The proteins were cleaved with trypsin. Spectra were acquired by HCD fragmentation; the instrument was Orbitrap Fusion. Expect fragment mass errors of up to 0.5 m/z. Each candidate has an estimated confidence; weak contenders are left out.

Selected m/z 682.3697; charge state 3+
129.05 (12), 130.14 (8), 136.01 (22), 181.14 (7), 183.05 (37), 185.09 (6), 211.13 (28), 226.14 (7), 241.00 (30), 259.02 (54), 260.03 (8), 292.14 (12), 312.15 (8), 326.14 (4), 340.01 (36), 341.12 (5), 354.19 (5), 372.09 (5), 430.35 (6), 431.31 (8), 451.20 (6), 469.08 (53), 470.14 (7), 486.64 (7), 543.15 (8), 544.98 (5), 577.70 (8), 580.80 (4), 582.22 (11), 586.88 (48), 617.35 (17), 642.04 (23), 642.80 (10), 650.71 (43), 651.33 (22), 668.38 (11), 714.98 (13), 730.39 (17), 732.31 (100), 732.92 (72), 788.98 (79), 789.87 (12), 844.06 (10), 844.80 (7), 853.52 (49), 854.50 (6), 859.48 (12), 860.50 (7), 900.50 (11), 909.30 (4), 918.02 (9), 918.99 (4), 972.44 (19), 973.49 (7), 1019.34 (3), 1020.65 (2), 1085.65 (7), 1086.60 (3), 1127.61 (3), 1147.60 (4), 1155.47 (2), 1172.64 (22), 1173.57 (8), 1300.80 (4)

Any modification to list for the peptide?
Yes. Modification entry: cyclisation to pyroglutamate on the N-terminus.

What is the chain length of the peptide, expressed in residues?
Residue count: 17.

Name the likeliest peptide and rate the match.
[Gln->pyro-Glu]-QVEELYQSLLELGEKRK
Confidence in the match: 0.99
Other candidates: none

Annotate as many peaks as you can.
m/z 431.31: y_3
m/z 617.35: y_5
m/z 730.39: y_6
m/z 859.48: y_7
m/z 430.35: y_7++
m/z 972.44: y_8
m/z 486.64: y_8++
m/z 1085.65: y_9
m/z 1172.64: y_10
m/z 586.88: y_10++
m/z 1300.80: y_11
m/z 650.71: y_11++
m/z 732.31: y_12++
m/z 788.98: y_13++
m/z 853.52: y_14++
m/z 918.02: y_15++
m/z 211.13: b_2
m/z 340.01: b_3
m/z 469.08: b_4
m/z 582.22: b_5
m/z 714.98: b_12++
m/z 129.05: y_1-H2O
m/z 642.04: y_11-H2O++
m/z 451.20: b_4-H2O
m/z 183.05: a_2
m/z 312.15: a_3
m/z 136.01: Y immonium
m/z 470.14: b_4 isotope
m/z 860.50: y_7 isotope
m/z 973.49: y_8 isotope
m/z 1086.60: y_9 isotope
m/z 1173.57: y_10 isotope

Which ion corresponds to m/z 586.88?
The peak at m/z 586.88 is y_10++: the last 10 residues (SLLELGEKRK), charge 2+.

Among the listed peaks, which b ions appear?
b2, b3, b4, b5 and b12.